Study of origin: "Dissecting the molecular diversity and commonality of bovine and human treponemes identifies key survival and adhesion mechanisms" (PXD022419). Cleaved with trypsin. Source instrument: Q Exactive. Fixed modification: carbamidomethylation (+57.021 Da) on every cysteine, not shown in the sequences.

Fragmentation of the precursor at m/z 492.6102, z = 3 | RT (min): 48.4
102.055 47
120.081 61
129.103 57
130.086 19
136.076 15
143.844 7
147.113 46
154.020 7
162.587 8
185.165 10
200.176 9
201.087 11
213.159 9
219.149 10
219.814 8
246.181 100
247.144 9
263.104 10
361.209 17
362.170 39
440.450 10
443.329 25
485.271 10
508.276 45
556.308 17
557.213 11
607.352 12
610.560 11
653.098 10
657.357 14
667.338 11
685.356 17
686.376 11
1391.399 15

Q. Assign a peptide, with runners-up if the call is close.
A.
  KVAEGAEALVFDVK, 0.99

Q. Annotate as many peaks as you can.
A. 246.181 -> y2, 120.081 -> imm F, 129.103 -> y1-H2O, 102.055 -> imm E, 147.113 -> y1, 508.276 -> y4, 362.170 -> internal VFD, 130.086 -> y1-NH3, 361.209 -> y3, 685.356 -> b7, 556.308 -> b6, 657.357 -> a7, 607.352 -> y5, 201.087 -> internal AE, 667.338 -> b7-H2O, 219.149 -> internal VF-CO, 263.104 -> internal FD, 485.271 -> b5, 185.165 -> internal LV-CO, 200.176 -> a2, 247.144 -> internal VF, 213.159 -> internal LV

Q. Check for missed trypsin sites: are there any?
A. 1 skipped, after K1.

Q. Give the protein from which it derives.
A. thymidine phosphorylase (HMPREF9195_00542, A0AA87TFQ6, Treponema medium), residues 193 to 206.

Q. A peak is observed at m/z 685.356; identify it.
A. The m/z 685.356 peak is b7, meaning the first 7 residues (KVAEGAE), charge 1+.

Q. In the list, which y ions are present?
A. y1, y2, y3, y4 and y5.